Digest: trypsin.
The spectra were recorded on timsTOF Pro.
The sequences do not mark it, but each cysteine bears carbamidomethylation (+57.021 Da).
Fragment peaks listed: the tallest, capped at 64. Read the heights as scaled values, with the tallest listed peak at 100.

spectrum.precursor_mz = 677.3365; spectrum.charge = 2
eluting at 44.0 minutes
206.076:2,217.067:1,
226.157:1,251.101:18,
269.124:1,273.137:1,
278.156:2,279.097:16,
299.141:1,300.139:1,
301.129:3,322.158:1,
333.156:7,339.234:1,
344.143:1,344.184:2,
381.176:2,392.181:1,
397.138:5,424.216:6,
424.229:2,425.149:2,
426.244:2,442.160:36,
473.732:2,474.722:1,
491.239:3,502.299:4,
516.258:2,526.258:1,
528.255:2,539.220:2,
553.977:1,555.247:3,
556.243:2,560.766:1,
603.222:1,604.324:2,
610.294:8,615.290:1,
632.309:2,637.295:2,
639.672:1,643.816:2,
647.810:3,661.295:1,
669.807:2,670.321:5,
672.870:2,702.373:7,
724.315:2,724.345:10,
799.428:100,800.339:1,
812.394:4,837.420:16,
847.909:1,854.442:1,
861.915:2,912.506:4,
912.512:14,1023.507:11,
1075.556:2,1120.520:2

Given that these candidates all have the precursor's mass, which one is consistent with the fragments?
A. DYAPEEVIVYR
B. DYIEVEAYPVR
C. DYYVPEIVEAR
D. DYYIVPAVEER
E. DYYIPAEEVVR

Option E: DYYIPAEEVVR.

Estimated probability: 99%
Assignments:
251.101  a2
279.097  b2
442.160  b3
502.299  y4
555.247  b4
702.373  y6
799.428  y7
912.512  y8